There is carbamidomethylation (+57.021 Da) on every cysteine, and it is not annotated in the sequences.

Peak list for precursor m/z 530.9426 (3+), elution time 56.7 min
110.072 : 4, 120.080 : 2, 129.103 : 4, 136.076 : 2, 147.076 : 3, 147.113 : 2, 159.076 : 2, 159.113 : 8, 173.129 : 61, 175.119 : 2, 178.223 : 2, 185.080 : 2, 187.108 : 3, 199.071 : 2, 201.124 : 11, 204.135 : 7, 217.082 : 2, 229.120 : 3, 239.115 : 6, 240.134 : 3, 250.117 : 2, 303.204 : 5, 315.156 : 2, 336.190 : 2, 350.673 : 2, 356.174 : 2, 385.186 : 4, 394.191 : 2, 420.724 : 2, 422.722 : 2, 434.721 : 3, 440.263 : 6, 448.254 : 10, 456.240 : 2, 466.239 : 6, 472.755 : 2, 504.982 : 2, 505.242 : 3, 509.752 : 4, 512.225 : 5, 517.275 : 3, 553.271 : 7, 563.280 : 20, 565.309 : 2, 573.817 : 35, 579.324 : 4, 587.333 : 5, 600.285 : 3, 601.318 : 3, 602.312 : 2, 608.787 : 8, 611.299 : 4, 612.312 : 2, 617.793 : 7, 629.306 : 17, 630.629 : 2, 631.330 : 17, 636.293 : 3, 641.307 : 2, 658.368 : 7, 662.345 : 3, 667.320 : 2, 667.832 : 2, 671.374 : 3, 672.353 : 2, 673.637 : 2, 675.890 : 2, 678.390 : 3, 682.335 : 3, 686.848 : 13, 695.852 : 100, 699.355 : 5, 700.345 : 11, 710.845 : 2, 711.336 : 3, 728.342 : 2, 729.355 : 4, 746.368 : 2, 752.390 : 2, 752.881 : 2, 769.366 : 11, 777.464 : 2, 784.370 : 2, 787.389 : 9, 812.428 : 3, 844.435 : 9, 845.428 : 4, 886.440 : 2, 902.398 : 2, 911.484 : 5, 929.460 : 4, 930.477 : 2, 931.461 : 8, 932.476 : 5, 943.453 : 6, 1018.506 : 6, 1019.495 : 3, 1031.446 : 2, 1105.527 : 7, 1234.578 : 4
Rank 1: SIEDLRNTVDSVSR (prob. 99%)
Modifications: none; Elemental formula: C64H111N21O26; Calculated mass: 1589.8009 Da; Error: +3.2 ppm; Bonds covered: 9 of 13; Observed mass: 1589.806 Da; Residues the ladder does not order: R6-T8, S11-S13
What each peak is: 159.11 [SV-CO internal] | 173.13 [a2] | 175.12 [y1] | 187.11 [SV internal] | 201.12 [b2] | 229.12 [DL internal] | 448.25 [y4] | 517.28 [y9²⁺] | 563.28 [y5] | 565.31 [y10-NH3²⁺] | 573.82 [y10²⁺] | 631.33 [y11²⁺] | 662.35 [y6] | 686.85 [y12-H2O²⁺] | 695.85 [y12²⁺] | 700.35 [b13-NH3²⁺] | 746.37 [y7-NH3] | 752.39 [y13²⁺]
Probably co-isolated: HTFSGVASVESSSGEAFHVGK (4+), giving 147.11 [y1] | 204.14 [y2] | 239.12 [b2] | 303.20 [y3] | 440.26 [y4] | 587.33 [y5] | 629.31 [b6] | 658.37 [y6] | 844.44 [y8] | 886.44 [b9] | 931.46 [y9] | 1105.53 [y11] | 1234.58 [y12]

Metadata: Enzyme: trypsin. The measurements used Orbitrap Fusion Lumos as the mass spectrometer and HCD for fragmentation.